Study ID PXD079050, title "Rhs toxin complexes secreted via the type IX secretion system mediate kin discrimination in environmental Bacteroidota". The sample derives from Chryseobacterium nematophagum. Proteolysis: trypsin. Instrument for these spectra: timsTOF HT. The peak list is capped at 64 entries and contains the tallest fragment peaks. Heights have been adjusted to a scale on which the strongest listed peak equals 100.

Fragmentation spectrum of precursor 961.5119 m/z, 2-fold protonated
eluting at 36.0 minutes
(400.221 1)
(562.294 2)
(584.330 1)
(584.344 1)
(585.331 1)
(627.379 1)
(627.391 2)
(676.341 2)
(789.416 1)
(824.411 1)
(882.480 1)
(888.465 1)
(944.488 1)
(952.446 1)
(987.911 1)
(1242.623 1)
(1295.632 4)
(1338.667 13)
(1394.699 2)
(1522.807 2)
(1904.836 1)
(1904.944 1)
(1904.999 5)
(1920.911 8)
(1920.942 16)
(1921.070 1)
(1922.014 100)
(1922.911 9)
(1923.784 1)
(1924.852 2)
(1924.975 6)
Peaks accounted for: 562.294 y5; 676.341 y6 +N; 789.416 y7 +I; 1295.632 y12; 1394.699 y13 +V; 1522.807 y14 +K; 882.480 y16^2 +QI; 400.221 b4; 627.379 b6 +KV; 888.465 b17^2; 944.488 b9-NH3; 1922.014 prec
Candidate: SAQIKVGYNTAINGPFNK (0.90)
Modified residues: none
Molecular formula: C86H136N24O26
Theoretical neutral mass: 1921.0058 Da
Mass error: +1.8 ppm
Cleavages seen: 8 of 17
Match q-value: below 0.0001
Neutral mass: 1921.009 Da
Residues whose order the peaks leave open: S1-A2, Q3-I4, G7-A11, G14-N17